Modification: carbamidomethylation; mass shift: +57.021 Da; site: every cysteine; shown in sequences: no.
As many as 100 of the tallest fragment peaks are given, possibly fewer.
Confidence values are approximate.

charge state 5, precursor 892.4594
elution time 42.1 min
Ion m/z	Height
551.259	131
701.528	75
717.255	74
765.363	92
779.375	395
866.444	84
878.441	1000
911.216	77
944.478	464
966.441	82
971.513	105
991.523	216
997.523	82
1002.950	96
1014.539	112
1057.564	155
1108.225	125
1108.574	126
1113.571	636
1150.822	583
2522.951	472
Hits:
- LGEHNIDVLEGNEQFINAAKIITHPNFNGNTLDN[-17.0265]DIMLIK - unlikely, 35%
Neutral mass: 4457.261 Da
Annotation: y8 at 944.478; y9 at 1057.564; y30 3+ at 1113.571; b5 at 551.259; b7 at 779.375; b8 at 878.441; b9 at 991.523

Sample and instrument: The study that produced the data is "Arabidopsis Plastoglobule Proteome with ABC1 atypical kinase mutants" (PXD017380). Organism: Arabidopsis thaliana. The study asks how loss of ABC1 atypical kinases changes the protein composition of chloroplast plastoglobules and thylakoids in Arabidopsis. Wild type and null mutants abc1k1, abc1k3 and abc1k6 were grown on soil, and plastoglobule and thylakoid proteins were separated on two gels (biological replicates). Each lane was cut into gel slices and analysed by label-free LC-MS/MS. Sample details: strain: Col-0; time: 2.5 weeks growth; medium: soil, 16 hour photoperiod. The protease used was trypsin. The mass spectrometer used for acquisition was Q Exactive.